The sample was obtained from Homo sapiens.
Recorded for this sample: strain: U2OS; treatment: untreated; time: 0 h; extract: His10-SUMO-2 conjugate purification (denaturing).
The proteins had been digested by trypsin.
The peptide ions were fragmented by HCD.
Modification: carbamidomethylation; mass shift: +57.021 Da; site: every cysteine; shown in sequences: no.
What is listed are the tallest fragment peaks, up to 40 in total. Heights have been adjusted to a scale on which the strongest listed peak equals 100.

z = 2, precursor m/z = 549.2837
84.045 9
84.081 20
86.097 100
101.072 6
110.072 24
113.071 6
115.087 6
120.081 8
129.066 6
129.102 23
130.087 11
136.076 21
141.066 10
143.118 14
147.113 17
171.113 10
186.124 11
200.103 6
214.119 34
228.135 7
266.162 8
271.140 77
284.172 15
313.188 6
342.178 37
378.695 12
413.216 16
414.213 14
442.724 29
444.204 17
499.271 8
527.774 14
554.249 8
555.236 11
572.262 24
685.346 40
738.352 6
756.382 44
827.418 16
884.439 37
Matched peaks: 84.05 -> imm(Q-NH3), 84.08 -> imm(K-NH3), 86.10 -> imm(L/I), 101.07 -> imm(Q), 110.07 -> imm(H), 129.07 -> internal GA, 129.10 -> y1-H2O, 130.09 -> y1-NH3, 143.12 -> internal LG-CO, 147.11 -> y1, 171.11 -> internal LG, 186.12 -> a2, 200.10 -> internal GAA, 214.12 -> b2, 266.16 -> y2-H2O, 271.14 -> b3, 284.17 -> y2, 313.19 -> internal AIQ, 342.18 -> b4, 378.70 -> y6^2, 413.22 -> b5, 414.21 -> y7^2, 442.72 -> y8^2, 444.20 -> y3, 499.27 -> y9^2, 554.25 -> y4-H2O, 555.24 -> y4-NH3, 572.26 -> y4, 685.35 -> y5, 756.38 -> y6, 827.42 -> y7, 884.44 -> y8
Suggested sequence: [+43.0058]-GLGAAIQCHK [90%]
Formula: C45H76N16O14S; Protein's organism: Homo sapiens; Measured neutral mass: 1096.553 Da; Order not shown by the fragments: none